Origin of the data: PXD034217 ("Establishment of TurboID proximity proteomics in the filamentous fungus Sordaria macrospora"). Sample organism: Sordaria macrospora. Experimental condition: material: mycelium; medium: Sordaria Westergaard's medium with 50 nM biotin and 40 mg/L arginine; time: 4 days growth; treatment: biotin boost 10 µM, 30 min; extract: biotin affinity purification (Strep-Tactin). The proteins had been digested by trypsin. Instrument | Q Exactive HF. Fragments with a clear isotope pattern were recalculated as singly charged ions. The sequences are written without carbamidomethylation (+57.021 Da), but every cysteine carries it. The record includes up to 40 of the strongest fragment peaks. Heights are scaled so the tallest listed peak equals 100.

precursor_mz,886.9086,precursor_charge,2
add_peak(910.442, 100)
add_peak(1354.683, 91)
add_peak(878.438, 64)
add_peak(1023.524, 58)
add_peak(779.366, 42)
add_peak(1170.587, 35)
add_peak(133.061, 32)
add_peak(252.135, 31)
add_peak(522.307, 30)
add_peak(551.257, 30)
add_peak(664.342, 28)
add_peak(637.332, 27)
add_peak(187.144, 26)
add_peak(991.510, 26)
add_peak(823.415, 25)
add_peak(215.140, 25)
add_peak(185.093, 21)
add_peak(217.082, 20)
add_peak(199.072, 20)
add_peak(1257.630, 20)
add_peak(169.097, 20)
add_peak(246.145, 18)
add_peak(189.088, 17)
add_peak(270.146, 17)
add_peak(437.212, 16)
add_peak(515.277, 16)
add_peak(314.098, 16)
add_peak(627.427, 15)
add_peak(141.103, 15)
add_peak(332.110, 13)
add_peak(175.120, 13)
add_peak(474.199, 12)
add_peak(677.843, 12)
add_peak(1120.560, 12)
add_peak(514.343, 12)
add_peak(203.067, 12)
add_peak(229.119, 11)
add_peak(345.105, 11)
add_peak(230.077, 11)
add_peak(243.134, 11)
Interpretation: DTDSPSFLSWDFSLR
Conf.: high
PTMs: none | Calculated monoisotopic mass: 1771.8053 Da | Precursor mass error: -1.5 ppm | Explained intensity: 51% | Organism: Sordaria macrospora | Residues the ladder does not order: D1-T2, F12-L14
Fragment matches: y1 at 175.120; y4 at 522.307; y5 at 637.332; y6 at 823.415; y7 at 910.442; y8 at 1023.524; y9 at 1170.587; y10 at 1257.630; y11 at 1354.683; y11 2+ at 677.843; b2 at 217.082; b3 at 332.110; b2-H2O at 199.072; b3-H2O at 314.098; a2 at 189.088; internal SP at 185.093; internal DS at 203.067